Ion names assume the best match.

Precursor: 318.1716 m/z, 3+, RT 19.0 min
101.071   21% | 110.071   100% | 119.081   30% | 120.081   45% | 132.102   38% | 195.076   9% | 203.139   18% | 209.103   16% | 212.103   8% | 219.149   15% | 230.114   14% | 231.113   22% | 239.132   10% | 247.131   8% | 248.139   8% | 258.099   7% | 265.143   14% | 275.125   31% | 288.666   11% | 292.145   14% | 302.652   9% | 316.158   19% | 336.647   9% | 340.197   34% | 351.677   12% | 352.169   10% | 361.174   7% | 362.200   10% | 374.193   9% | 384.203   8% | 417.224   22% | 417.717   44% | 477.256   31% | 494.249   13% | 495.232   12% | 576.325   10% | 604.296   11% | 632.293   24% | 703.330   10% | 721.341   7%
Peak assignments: immonium Q 101.071; immonium H 110.071; immonium F 120.081; y_1 132.102; y_2 203.139; int HA 209.103; b_2-H2O 212.103; b_2 230.114; y_4^2 239.132; int HH-CO 247.131; int HH 275.125; y_5^2 288.666; y_3 340.197; y_6^2 362.200; int VHH 374.193; int FVH 384.203; y_7-NH3^2 417.717; y_4 477.256; y_5 576.325
First choice: TQFVHHAL
Confidence: 0.99
Alternatives: none
PTMs: none | Formula: C44H65N13O11 | Calculated mass: 951.4926 Da | Mass error: +0.3 ppm | Intensity explained: 62% | Bond coverage: 6 of 7 | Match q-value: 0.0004 | Source protein: Ras GTPase-activating protein 1 (RASA1, P20936) | Residues: 807-814 | Neutral mass: 951.493 Da | Stretches of unproven order: T1-Q2

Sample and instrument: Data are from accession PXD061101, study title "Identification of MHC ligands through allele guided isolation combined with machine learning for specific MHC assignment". Sample: Homo sapiens. Recorded for this sample: strain: LP-1; material: cell line MHC class I immunopeptides; extract: sequential acetonitrile elution (mix). Peptides analyzed as is, no protease digest. Acquired on Q Exactive with HCD.